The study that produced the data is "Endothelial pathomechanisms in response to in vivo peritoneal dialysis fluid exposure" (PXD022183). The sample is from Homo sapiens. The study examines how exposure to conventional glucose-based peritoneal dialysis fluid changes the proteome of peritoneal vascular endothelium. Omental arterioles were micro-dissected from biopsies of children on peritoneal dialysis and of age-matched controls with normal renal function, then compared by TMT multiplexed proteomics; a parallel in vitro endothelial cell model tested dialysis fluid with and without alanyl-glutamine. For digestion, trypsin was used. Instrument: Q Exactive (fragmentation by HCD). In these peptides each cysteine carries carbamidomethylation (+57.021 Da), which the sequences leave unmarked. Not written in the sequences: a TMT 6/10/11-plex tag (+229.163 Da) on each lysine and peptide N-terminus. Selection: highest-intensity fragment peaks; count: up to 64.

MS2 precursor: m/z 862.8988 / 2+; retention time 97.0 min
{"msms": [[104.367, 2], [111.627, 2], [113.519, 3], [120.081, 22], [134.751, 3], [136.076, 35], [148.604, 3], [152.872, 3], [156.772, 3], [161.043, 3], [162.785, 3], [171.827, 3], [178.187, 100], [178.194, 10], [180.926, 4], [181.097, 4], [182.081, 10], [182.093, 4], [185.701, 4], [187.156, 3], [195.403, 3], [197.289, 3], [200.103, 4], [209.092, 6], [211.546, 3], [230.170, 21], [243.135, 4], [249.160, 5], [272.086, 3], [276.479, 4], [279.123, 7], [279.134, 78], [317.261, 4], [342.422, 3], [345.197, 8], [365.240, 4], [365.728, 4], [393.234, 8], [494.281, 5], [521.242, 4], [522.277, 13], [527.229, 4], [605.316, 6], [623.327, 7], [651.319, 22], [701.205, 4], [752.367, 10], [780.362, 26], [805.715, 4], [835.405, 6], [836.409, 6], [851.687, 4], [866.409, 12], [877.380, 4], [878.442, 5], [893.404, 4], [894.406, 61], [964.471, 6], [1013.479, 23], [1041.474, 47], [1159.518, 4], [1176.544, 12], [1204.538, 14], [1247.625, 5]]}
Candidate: YEEENFYLEPY (99%)
Elemental formula: C79[13C]4H110N13[15N]O26; Calculated monoisotopic mass: 1723.7820 Da; Precursor error: +0.6 ppm; Matched intensity: 61%; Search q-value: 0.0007; Source protein: Cytochrome b-c1 complex subunit 7 (UQCRB, P14927); Position in protein: 84-94; Protein's organism: Homo sapiens; Measured neutral mass: 1723.783 Da; Specificity: one end was not made by the enzyme; Order not fixed by the main ion series: L8-E9
Peaks accounted for:
* 182.081 = y1
* 279.134 = y2
* 393.234 = b1
* 522.277 = b2
* 651.319 = b3
* 780.362 = b4
* 894.406 = b5
* 1041.474 = b6
* 1204.538 = b7
* 877.380 = b5-NH3
* 365.240 = a1
* 494.281 = a2
* 623.327 = a3
* 752.367 = a4
* 866.409 = a5
* 1013.479 = a6
* 1176.544 = a7
* 243.135 = int LE
* 120.081 = immonium F
* 136.076 = immonium Y
* 230.170 = intact tag